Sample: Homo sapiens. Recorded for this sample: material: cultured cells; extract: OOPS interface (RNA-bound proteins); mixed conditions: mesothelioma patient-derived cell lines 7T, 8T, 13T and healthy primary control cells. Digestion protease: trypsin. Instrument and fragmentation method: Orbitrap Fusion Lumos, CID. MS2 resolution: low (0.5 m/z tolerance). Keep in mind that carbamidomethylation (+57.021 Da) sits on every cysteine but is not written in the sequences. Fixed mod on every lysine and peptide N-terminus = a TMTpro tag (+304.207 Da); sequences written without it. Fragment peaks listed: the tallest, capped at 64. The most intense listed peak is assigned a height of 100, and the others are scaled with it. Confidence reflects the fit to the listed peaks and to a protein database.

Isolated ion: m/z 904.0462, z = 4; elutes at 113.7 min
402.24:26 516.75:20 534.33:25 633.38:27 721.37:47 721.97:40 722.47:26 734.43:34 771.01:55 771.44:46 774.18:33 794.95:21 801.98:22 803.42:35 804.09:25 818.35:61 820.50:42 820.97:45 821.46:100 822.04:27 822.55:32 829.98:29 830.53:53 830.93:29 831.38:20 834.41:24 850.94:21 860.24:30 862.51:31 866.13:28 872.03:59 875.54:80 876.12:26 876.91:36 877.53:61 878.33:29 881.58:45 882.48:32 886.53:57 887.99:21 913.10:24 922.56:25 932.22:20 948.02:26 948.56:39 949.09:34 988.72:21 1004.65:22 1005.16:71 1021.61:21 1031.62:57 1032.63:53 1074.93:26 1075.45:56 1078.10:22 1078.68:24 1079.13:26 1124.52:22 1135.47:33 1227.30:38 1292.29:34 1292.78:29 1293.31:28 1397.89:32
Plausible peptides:
  DNVTSPLPSLLVVIAAIFIGFFLGKFIL: fairly high, 90%
Modified residues: only the fixed ones
Formula: C165[13C]14H284N32[15N]4O41
Calculated monoisotopic mass: 3612.1596 Da
Bond coverage: 9 of 27
Organism: Homo sapiens
Measured neutral mass: 3612.156 Da
Order not shown by the fragments: D1-N2, P6-L7, P8-I14, F18-L23, G24-L28
Peak labels: 881.58 is y5, 860.24 is y12^2, 1292.29 is y21^2, 534.33 is b2 +DN, 633.38 is b3 +V, 734.43 is b4 +T, 821.46 is b5 +S, 1031.62 is b7 +PL, 876.91 is b14^2, 948.56 is b16^2 +AA, 1004.65 is b17^2 +I, 803.42 is b5-H2O or y11^2, 882.48 is y5 isotope